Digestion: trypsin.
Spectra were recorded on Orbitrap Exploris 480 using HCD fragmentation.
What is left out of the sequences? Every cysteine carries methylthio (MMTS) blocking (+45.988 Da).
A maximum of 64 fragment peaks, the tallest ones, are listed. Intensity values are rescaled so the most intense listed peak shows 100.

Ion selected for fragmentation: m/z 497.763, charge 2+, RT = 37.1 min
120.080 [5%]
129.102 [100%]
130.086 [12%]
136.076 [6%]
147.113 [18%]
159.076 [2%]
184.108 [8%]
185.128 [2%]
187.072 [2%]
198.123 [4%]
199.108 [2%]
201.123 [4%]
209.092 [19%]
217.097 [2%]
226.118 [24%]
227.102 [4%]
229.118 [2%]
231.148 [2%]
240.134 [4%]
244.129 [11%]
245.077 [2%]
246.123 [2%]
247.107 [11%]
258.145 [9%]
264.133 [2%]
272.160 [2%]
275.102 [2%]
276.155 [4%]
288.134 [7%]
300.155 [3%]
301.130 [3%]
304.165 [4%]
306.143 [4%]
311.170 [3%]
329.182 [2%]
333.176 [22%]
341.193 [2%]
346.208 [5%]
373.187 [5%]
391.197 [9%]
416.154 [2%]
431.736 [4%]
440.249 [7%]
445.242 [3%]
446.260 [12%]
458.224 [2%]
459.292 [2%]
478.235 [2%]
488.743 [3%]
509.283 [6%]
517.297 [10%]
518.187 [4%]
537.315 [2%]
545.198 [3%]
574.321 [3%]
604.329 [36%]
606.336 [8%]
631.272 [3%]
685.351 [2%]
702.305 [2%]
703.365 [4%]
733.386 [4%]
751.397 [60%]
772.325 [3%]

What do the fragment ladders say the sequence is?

Precursor record: m/z 497.763 | charge 2+ | neutral mass 993.511 Da.

Stepping through the y ions from the C-terminus, beginning from water plus a proton (19.018):
y1 147.113: +128.095 = K
y2 276.155: +129.042 = E
y3 333.176: +57.021 = G
y4 446.260: +113.084 = L/I
y5 517.297: +71.037 = A
y6 604.329: +87.032 = S
y7 751.397: +147.068 = F
From the last y ion to the intact peptide (MH+): 243.12 = a gap (could be D + K, or R + S, in either order)

b ladder, read from the N-terminal end, beginning with a proton (1.007):
b2 244.129: +243.122 = a gap (could be D + K, or R + S, in either order)
b3 391.197: +147.068 = F

Combined: (243.122 Da)FSALGEK. These steps give only the mass of each gap. Each L may be isoleucine.

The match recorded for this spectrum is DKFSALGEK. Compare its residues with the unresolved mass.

243.122 = DK (calculated 243.122)
Whole peptide: calculated 993.513 Da, measured 993.511.

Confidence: 0.99
What each peak is: 129.10 y1-H2O+, 751.40 y7+, 604.33 y6+, 226.12 b2-H2O+, 333.18 y3+, 147.11 y1+, 130.09 y1-NH3+, 446.26 y4+, 244.13 b2+, 517.30 y5+, 258.15 y2-H2O+, 391.20 b3+, 288.13 int(FSA-H2O), 440.25 y8++, 373.19 b3-H2O+, 120.08 F immonium, 733.39 y7-H2O+, 227.10 b2-NH3+, 276.16 y2+, 431.74 y8-NH3++, 306.14 int(FSA), 300.16 int(LGE), 159.08 int(SA), 329.18 int(SALG), 272.16 int(SAL), 185.13 int(AL), 187.07 int(GE)